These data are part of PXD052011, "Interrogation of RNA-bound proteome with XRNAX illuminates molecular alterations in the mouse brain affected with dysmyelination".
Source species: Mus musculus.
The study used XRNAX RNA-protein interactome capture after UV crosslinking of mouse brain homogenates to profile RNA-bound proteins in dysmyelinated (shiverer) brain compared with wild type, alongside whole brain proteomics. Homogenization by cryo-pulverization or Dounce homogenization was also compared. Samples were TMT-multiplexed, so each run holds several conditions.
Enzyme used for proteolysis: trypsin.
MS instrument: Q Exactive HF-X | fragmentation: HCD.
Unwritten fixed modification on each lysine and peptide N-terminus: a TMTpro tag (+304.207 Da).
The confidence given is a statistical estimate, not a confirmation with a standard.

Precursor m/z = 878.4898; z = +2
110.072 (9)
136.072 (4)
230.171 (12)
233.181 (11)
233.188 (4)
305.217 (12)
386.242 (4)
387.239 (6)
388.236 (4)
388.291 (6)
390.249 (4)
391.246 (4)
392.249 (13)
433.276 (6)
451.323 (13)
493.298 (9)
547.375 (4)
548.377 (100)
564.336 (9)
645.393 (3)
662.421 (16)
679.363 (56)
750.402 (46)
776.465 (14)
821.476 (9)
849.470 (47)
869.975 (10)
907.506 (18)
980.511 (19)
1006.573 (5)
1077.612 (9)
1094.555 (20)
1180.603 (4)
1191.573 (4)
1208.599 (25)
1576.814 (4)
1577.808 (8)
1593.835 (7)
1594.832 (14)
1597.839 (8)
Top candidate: STADAVMNNPK
Assignment confidence: 0.99
Other contenders: n/a
PTMs: only the fixed ones
Elemental formula: C62[13C]14H128N16[15N]4O24S
Mass error: +9.6 ppm
Bonds covered: 10 of 10
Source protein: Hemoglobin subunit beta (HBB, P02070)
Organism: Bos taurus
Peptide ends: one end was not made by the enzyme
Order not shown by the fragments: none
Peak labels: 451.323 y1 +K, 548.377 y2 +P, 662.421 y3 +N, 776.465 y4 +N, 907.506 y5 +M, 1006.573 y6 +V, 1077.612 y7 +A, 392.249 b1 +S, 493.298 b2 +T, 564.336 b3 +A, 679.363 b4 +D, 750.402 b5 +A, 849.470 b6 +V, 980.511 b7 +M, 1094.555 b8 +N, 1208.599 b9 +N, 645.393 y3-NH3, 1191.573 b9-NH3, 821.476 a6, 1180.603 a9, 869.975 parent-NH3++, 305.217 whole tag